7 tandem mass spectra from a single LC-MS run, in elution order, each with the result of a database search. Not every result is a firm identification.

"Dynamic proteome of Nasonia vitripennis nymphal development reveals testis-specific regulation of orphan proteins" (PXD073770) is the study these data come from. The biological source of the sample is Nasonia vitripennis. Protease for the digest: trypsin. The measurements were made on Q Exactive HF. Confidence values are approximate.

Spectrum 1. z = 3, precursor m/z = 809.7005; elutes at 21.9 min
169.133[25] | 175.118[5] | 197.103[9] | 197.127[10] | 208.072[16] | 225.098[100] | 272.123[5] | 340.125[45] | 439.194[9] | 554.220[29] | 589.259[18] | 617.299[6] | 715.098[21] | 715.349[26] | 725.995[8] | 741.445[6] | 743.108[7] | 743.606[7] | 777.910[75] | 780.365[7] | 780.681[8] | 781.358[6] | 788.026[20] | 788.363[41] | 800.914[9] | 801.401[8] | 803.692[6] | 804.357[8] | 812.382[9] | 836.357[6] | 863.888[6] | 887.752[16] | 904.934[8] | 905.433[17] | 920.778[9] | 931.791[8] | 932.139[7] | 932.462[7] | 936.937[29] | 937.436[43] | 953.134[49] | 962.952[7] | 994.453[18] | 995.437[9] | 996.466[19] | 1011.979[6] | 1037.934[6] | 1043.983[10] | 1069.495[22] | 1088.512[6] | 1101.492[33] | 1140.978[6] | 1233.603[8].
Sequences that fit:
  SHDVDGPQHEYM(+15.99)TGDRFYKK picked at isotope +1, probable
Annotated peaks: [(197.103, "a(2)"), (225.098, "b(2)"), (272.123, "int(VDG)"), (340.125, "b(3)"), (439.194, "b(4)"), (554.220, "b(5)"), (741.445, "y(5)"), (803.692, "p-NH3 3+"), (836.357, "b(8)"), (904.934, "y(15)-CH4SO 2+"), (905.433, "y(15)-CH4SO 2+ M+1"), (936.937, "y(15) 2+"), (937.436, "y(15) 2+ M+1"), (994.453, "y(16) 2+"), (1043.983, "y(17) 2+"), (1069.495, "y(18)-CH4SO 2+"), (1101.492, "y(18) 2+")]

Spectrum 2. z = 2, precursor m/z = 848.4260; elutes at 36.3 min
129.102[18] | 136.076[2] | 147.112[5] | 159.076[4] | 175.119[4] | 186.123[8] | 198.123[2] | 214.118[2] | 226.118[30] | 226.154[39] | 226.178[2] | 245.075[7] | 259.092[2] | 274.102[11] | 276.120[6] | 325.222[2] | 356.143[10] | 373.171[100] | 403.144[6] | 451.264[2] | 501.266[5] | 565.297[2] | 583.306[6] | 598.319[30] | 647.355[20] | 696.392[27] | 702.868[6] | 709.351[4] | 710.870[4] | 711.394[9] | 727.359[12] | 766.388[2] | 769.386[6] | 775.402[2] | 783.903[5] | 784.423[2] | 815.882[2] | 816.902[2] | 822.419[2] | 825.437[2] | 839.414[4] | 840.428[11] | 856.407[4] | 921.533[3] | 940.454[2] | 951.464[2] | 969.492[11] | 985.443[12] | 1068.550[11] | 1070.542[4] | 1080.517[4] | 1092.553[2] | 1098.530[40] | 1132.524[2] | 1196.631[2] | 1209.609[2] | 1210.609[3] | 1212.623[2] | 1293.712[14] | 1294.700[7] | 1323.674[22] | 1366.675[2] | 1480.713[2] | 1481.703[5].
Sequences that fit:
  SADEPKVEELPKPQE, secure
Annotated peaks: [(159.076, "b(2)"), (198.123, "int(PQ-CO)"), (226.118, "int(PQ)"), (226.154, "int(PK)"), (245.075, "int(DE)"), (259.092, "y(2)-NH3"), (274.102, "b(3)"), (276.120, "y(2)"), (325.222, "int(PKV)"), (356.143, "y(3)-NH3"), (373.171, "y(3)"), (403.144, "b(4)"), (451.264, "int(PKPQ)"), (501.266, "y(4)"), (583.306, "int(PKVEE)"), (598.319, "y(5)"), (647.355, "y(11) 2+"), (696.392, "int(PKVEEL)"), (702.868, "y(12)-H2O 2+"), (709.351, "b(7)-H2O"), (710.870, "b(13) 2+"), (711.394, "y(6)"), (727.359, "b(7)"), (766.388, "b(14)-NH3 2+"), (769.386, "y(13) 2+"), (839.414, "p-H2O 2+"), (856.407, "b(8)"), (951.464, "y(8)-H2O"), (969.492, "y(8)"), (985.443, "b(9)"), (1068.550, "y(9)"), (1080.517, "b(10)-H2O"), (1098.530, "b(10)"), (1196.631, "y(10)"), (1293.712, "y(11)"), (1323.674, "b(12)")]

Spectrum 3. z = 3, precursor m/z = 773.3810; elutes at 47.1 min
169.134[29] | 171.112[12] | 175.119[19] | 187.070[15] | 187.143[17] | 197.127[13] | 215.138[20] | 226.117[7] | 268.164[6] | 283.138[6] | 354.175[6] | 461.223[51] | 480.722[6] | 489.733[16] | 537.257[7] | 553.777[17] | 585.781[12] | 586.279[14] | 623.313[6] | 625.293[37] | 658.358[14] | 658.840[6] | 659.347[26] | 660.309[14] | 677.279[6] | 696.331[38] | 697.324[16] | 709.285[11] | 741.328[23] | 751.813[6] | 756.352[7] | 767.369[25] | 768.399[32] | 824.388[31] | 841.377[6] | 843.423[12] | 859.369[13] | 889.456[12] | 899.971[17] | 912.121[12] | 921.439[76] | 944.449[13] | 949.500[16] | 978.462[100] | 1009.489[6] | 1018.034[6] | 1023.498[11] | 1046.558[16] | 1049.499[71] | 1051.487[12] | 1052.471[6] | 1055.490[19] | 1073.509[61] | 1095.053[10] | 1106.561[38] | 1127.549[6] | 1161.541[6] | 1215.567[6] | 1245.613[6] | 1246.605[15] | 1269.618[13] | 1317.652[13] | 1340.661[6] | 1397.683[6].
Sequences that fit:
  LTSADKN(+0.98)GLGDPVAGPGAAGEYTR, favoured
Annotated peaks: [(171.112, "int(GL)"), (175.119, "y(1)"), (187.070, "int(AD)"), (187.143, "a(2)"), (197.127, "b(2)-H2O"), (215.138, "b(2)"), (226.117, "int(AGP)"), (268.164, "int(PVA)"), (283.138, "int(AGPG)"), (354.175, "int(PGAAG)"), (461.223, "y(9) 2+"), (489.733, "y(10) 2+"), (537.257, "b(11) 2+"), (585.781, "b(12) 2+"), (586.279, "b(12) 2+ M+1"), (623.313, "y(13) 2+"), (625.293, "y(5)"), (696.331, "y(6)"), (767.369, "y(7)"), (824.388, "y(8)"), (921.439, "y(9)"), (978.462, "y(10)"), (1049.499, "y(11)"), (1055.490, "b(11)-H2O"), (1073.509, "b(11)"), (1245.613, "y(13)"), (1269.618, "b(13)"), (1340.661, "b(14)"), (1397.683, "b(15)")]

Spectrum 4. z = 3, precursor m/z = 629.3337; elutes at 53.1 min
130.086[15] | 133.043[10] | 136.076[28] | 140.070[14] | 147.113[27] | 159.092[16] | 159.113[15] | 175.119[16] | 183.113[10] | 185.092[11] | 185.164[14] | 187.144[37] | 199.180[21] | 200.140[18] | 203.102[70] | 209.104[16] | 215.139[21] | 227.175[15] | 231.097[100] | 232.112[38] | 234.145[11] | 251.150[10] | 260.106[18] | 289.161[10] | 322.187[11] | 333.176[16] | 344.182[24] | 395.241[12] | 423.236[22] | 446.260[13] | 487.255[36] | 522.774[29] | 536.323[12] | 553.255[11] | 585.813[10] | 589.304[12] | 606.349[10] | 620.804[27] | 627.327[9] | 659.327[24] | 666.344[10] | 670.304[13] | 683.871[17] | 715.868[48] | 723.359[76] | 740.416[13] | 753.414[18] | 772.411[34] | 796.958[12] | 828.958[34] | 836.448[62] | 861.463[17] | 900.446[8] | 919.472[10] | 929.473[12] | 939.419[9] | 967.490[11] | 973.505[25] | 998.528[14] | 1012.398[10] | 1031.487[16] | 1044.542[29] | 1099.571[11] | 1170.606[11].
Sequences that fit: unassigned

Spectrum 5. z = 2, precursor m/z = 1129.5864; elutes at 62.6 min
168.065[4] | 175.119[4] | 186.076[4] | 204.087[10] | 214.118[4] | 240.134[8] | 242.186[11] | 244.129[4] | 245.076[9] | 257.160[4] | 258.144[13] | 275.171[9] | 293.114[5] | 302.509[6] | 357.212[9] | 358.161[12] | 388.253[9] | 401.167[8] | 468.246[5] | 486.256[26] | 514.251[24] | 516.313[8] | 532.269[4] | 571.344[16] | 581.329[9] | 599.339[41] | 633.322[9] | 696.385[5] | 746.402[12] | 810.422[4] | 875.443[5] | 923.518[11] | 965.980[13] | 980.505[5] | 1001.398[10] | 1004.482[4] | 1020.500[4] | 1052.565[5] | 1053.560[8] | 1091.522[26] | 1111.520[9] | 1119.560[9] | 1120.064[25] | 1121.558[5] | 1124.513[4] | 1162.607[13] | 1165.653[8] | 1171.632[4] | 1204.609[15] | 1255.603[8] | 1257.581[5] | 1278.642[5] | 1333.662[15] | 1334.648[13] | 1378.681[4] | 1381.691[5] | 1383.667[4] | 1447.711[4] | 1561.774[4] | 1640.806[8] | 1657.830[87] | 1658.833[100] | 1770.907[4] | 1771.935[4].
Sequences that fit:
  IKDELPNLEISEETEQIQK picked at isotope +2, secure
Annotated peaks: [(242.186, "b(2)"), (244.129, "int(KD)"), (245.076, "int(DE)"), (257.160, "y(2)-H2O"), (258.144, "y(2)-NH3"), (275.171, "y(2)"), (357.212, "b(3)"), (358.161, "int(DEL)"), (388.253, "y(3)"), (468.246, "b(4)-H2O"), (486.256, "b(4)"), (516.313, "y(4)"), (571.344, "a(5)"), (581.329, "b(5)-H2O"), (599.339, "b(5)"), (696.385, "b(6)"), (746.402, "y(6)"), (810.422, "b(7)"), (875.443, "y(7)"), (923.518, "b(8)"), (1004.482, "y(8)"), (1052.565, "b(9)"), (1053.560, "b(9) M+1"), (1091.522, "y(9)"), (1119.560, "p-H2O 2+"), (1120.064, "p-NH3 2+"), (1165.653, "b(10)"), (1204.609, "y(10)"), (1333.662, "y(11)"), (1640.806, "y(14)-NH3"), (1657.830, "y(14)"), (1658.833, "y(14) M+1"), (1770.907, "y(15)")]

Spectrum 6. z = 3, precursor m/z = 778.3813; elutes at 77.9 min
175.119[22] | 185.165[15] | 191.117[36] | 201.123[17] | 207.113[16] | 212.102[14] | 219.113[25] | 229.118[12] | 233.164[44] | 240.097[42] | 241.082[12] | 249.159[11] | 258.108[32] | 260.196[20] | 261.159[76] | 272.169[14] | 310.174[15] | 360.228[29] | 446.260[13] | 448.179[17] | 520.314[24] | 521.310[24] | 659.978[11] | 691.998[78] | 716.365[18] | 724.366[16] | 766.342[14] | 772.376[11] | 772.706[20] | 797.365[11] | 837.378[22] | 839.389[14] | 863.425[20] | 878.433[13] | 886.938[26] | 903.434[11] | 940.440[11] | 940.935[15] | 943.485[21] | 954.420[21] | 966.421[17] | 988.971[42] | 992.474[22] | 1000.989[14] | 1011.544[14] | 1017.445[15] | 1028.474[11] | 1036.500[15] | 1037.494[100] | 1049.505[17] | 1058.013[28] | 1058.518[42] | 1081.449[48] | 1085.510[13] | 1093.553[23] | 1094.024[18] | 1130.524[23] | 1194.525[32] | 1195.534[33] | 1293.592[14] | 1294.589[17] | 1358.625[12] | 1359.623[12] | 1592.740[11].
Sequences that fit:
  FANDIGTITLESPIKFSANEK plus a calcium ion in place of two protons (+37.947 Da), site not determined, uncertain
Annotated peaks: [(191.117, "a(2)"), (219.113, "b(2)"), (448.179, "b(4)"), (772.376, "p-H2O 3+"), (772.706, "p-NH3 3+"), (878.433, "y(16)-NH3 2+"), (886.938, "y(16) 2+"), (943.485, "y(17) 2+"), (992.474, "y(18)-NH3 2+"), (1000.989, "y(18) 2+"), (1049.505, "y(19)-NH3 2+"), (1058.013, "y(19) 2+"), (1058.518, "y(19) 2+ M+1"), (1085.510, "b(20)-NH3 2+"), (1093.553, "y(20) 2+"), (1094.024, "b(20) 2+"), (1195.534, "b(11)-H2O")]

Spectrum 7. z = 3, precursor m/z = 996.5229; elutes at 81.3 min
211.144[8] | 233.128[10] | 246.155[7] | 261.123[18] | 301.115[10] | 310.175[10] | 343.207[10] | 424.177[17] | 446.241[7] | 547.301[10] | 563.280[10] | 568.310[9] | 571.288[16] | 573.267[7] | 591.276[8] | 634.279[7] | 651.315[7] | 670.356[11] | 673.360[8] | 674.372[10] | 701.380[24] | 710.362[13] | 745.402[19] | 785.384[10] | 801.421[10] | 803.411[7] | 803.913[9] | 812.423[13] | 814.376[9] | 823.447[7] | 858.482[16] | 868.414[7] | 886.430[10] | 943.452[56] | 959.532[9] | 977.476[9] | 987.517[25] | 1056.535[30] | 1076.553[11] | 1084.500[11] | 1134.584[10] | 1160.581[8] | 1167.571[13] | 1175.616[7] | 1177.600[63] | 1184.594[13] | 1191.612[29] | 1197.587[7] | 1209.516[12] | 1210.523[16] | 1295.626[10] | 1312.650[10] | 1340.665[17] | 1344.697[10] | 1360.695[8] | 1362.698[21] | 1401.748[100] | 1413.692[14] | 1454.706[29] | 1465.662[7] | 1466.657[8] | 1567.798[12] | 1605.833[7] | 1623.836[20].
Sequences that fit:
  KNNFAGILTTNTSPLTQQLGTDVFNYK picked at isotope +2, secure
Annotated peaks: [(211.144, "int(PL)"), (310.175, "y(2)"), (568.310, "int(PLTQQ)"), (571.288, "y(4)"), (670.356, "y(5)"), (745.402, "b(7)"), (785.384, "y(6)"), (803.411, "y(14)-H2O 2+"), (803.913, "y(14)-NH3 2+"), (812.423, "y(14) 2+"), (858.482, "b(8)"), (868.414, "y(7)-H2O"), (886.430, "y(7)"), (943.452, "y(8)"), (959.532, "b(9)"), (1056.535, "y(9)"), (1167.571, "y(10)-NH3"), (1184.594, "y(10)"), (1295.626, "y(11)-NH3"), (1312.650, "y(11)"), (1344.697, "b(13)-H2O"), (1362.698, "b(13)"), (1413.692, "y(12)"), (1605.833, "y(14)-H2O"), (1623.836, "y(14)")]